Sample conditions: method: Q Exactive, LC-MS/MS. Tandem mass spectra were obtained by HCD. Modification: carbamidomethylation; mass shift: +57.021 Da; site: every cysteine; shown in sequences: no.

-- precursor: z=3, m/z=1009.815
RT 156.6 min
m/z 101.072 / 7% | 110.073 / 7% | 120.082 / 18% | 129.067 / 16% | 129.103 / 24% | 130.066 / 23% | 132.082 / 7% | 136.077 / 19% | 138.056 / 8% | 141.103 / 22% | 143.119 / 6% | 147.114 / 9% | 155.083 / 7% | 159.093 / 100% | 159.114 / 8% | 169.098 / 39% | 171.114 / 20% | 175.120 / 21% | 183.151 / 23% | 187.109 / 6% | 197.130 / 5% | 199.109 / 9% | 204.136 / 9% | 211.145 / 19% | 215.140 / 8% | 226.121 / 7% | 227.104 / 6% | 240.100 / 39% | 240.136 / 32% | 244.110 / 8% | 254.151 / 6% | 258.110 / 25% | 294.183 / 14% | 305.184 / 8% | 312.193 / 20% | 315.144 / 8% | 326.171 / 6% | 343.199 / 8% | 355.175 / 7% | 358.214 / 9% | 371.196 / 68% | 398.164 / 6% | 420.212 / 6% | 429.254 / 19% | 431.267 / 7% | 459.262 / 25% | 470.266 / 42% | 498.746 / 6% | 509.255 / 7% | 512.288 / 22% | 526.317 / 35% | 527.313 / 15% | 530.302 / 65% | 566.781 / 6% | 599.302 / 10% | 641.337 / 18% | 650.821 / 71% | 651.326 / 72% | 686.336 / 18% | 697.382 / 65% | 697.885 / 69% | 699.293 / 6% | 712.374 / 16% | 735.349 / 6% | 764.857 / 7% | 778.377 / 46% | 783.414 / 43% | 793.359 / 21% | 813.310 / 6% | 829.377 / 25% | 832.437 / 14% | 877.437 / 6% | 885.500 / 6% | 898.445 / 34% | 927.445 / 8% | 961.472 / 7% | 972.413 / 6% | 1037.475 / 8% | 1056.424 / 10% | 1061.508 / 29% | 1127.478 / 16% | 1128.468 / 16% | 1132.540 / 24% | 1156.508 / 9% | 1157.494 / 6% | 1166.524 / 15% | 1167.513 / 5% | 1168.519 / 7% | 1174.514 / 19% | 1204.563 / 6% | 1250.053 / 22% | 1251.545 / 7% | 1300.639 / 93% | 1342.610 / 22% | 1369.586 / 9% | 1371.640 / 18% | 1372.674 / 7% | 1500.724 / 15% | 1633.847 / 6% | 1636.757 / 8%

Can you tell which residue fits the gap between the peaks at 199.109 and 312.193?
Here the gap is 113.084, a match for leucine or isoleucine (L/I) with its residue mass of 113.084.

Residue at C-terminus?
R, arginine.

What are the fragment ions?
imm(W) (159.093), y12 (1300.639), y12^2 isotope (651.326), y12^2 (650.821), b5 (530.302), y7 (783.414), int AP (169.098), y4 (526.317), y8 (898.445), int AAP (240.136), y9 (1061.508), b4 (459.262), int DAA (258.110), y10 (1132.540), int PI-CO (183.151), int AP-CO (141.103), b13 (1342.610), b5-H2O (512.288), y1 (175.120), a2 (171.114), b3 (312.193), int PIFA (429.254), imm(Y) (136.077), int PI (211.145), b11 (1174.514), y5 (641.337), y13 (1371.640), y13^2 (686.336), imm(F) (120.082), y6 (712.374), int GA (129.067), b3-H2O (294.183), b2 (199.109), int PIF (358.214), b11-H2O (1156.508), int AWG (315.144), b9 (927.445), int WG (244.110), a4 (431.267), int PG (155.083), int PAW (355.175), imm(H) (110.073), int APG (226.121), int GA-CO (101.072), b11-NH3 (1157.494), y10^2 (566.781)

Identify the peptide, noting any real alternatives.
TPIFAPGENCSPAWGAAPAAYDAADTHLR [99%]

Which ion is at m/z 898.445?
The peak at m/z 898.445 is the ion y8, which here means the last 8 residues (DAADTHLR), charge 1+.